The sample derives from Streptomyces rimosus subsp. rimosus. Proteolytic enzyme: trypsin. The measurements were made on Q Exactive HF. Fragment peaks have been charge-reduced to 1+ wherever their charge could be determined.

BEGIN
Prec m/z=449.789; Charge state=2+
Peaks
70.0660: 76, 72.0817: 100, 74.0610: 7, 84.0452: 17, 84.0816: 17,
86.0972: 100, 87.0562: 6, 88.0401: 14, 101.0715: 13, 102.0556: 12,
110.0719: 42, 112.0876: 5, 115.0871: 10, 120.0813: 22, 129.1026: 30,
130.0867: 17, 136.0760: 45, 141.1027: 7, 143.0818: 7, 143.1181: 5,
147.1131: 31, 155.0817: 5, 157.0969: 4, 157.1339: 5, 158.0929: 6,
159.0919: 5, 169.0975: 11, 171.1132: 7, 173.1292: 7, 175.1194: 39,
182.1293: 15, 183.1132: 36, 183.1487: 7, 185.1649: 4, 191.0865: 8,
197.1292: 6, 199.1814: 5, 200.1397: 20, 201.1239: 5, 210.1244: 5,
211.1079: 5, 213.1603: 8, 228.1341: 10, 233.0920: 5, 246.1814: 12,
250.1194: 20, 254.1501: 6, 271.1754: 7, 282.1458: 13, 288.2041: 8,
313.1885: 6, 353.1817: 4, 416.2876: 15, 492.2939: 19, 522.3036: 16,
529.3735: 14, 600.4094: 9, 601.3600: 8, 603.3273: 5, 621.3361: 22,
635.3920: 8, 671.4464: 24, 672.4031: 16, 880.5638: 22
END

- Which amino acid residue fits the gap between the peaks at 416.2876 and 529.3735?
  With a residue mass of 113.0841, leucine or isoleucine (L/I) matches the gap of 113.0859.

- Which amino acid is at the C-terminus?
  It is lysine (K).

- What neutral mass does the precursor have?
  The value is 897.563 Da, the product of (m/z − 1.00728) and 2.

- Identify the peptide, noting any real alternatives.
  QVAALGLVK
Chance of being right: 0.99

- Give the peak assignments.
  {"imm V": 72.08, "imm Q-NH3": 84.05, "imm K-NH3": 84.08, "imm L/I": 86.10, "a1": 101.07, "y1-H2O": 129.10, "y1-NH3": 130.09, "y1": 147.11, "a2": 200.14, "b2-H2O": 210.12, "b2-NH3": 211.11, "b2": 228.13, "y2": 246.18, "a3": 271.18, "b3-NH3": 282.15, "int AALG": 313.19, "b4-NH3": 353.18, "y4": 416.29, "b6-H2O": 522.30, "y5": 529.37, "y6": 600.41, "b7-H2O": 635.39, "y7": 671.45}

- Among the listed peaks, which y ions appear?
  y1, y2, y4, y5, y6 and y7.

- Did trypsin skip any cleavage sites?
  Count: 0.

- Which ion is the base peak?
  You are looking at imm V at m/z 72.0817, which corresponds to the immonium ion of valine.